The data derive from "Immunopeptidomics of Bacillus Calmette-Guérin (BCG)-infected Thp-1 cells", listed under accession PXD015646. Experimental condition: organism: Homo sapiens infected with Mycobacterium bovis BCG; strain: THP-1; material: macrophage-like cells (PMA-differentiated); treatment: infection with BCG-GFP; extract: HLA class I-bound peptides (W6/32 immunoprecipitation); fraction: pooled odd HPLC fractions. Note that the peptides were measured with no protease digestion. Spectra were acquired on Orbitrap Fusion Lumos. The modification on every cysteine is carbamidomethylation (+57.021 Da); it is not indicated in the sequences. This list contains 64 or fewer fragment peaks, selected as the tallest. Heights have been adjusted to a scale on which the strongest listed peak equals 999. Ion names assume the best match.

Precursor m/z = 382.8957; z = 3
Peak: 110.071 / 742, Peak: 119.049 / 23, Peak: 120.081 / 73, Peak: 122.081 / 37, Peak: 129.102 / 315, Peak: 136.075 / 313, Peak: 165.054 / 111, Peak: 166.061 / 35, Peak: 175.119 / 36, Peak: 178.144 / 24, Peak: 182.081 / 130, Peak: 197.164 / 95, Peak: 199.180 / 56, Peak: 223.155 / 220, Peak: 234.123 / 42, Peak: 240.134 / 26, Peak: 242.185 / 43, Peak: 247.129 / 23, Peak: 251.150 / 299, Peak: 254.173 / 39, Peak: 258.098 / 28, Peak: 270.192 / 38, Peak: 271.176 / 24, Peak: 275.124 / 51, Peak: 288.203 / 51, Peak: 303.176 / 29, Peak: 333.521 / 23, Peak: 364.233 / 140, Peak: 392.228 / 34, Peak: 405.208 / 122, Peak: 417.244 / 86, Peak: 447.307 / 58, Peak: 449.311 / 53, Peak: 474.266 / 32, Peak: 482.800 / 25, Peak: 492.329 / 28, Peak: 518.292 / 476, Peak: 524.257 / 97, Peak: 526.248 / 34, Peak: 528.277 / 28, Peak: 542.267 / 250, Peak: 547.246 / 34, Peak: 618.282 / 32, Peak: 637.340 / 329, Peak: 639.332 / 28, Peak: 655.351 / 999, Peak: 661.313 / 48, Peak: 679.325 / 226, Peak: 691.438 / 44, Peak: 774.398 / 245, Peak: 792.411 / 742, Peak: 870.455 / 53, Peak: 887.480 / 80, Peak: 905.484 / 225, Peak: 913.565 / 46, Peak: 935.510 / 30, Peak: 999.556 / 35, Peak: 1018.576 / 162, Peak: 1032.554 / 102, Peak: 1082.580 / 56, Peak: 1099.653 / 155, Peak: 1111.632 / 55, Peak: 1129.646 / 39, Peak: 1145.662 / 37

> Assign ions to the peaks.
655.351 y5, 792.411 y6, 110.071 immonium H, 518.292 y4, 637.340 y5-H2O, 251.150 int(LH), 774.398 y6-H2O, 223.155 int(LH-CO), 1018.576 y8, 364.233 int(LLH), 524.257 int(HTER), 417.244 y3, 887.480 y7-H2O, 288.203 y2, 275.124 int(HH), 242.185 b2, 270.192 y2-H2O, 492.329 b4, 271.176 y2-NH3, 247.129 int(HH-CO)

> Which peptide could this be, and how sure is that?
KLLHHTERL 0.99

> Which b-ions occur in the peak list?
b2 and b4.

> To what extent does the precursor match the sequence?
The calculated value is m/z 382.8963, and the resulting error is -1.4 ppm.

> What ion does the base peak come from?
The annotation at m/z 655.351 is y5, which stands for the last 5 residues (HTERL), charge 1+.

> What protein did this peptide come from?
Angiogenic factor with G patch and FHA domains 1 (AGGF1, Q8N302, Homo sapiens), residues 48 to 56.